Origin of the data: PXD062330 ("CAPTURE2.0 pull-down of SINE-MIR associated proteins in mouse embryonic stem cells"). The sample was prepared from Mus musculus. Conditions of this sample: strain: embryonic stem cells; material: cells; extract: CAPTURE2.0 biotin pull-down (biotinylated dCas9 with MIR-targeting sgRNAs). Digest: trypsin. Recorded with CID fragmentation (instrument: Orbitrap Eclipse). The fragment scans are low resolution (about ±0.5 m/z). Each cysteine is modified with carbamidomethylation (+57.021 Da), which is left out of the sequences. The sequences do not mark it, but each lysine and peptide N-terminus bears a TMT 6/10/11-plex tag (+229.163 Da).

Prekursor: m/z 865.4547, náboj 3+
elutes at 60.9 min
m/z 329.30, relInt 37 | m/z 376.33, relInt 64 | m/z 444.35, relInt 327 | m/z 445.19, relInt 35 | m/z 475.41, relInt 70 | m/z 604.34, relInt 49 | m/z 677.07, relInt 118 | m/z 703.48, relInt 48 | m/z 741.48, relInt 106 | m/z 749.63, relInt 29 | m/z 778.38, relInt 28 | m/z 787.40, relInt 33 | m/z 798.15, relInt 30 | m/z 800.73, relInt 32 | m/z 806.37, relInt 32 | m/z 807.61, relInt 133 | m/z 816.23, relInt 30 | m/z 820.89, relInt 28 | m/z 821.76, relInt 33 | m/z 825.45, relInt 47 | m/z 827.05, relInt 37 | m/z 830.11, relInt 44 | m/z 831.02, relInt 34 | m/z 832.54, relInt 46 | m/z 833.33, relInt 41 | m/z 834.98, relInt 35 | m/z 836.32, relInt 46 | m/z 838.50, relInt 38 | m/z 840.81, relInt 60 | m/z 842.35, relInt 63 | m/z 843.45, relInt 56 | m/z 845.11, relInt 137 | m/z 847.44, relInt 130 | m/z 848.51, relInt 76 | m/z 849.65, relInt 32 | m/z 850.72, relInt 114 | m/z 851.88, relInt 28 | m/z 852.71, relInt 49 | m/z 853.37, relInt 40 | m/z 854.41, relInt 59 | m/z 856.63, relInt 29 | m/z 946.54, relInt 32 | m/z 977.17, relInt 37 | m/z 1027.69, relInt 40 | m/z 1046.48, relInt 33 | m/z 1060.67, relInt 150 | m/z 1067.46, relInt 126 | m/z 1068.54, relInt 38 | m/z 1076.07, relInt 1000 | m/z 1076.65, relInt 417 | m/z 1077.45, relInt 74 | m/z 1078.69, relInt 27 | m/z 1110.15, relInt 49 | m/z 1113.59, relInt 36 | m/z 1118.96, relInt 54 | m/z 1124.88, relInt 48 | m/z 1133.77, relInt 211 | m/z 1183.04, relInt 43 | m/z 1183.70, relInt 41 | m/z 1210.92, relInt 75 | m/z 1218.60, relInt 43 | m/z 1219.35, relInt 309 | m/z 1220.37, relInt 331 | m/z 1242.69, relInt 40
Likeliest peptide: VDPTVENEETFMNRVEVK (99%)
Molecular formula: C107[13C]8H186N26[15N]2O37S | Monoisotopic mass: 2593.3463 Da | Precursor error: -1.6 ppm | Explained intensity: 45% | Bond coverage: 10 of 17 | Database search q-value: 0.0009 | Source protein: Mortality factor 4-like protein 1 (Morf4l1, P60762) | Position in protein: 179-196 | Organism: Mus musculus
Peak identities: y16^2 = 1076.07, b2 = 444.35, y17^2 = 1133.77, b16^2 = 1060.67, y16-H2O^2 or y16-NH3^2 = 1067.46, y9^2 = 677.07, b5 or y10^2 = 741.48, y2 = 475.41, y1 = 376.33, b17^2 = 1110.15, y3 = 604.34, y4 = 703.48, b9 = 1242.69, y15^2 = 1027.69, y14^2 = 977.17, b1 = 329.30, b8 = 1113.59, b2 M+1 = 445.19, b14^2 = 946.54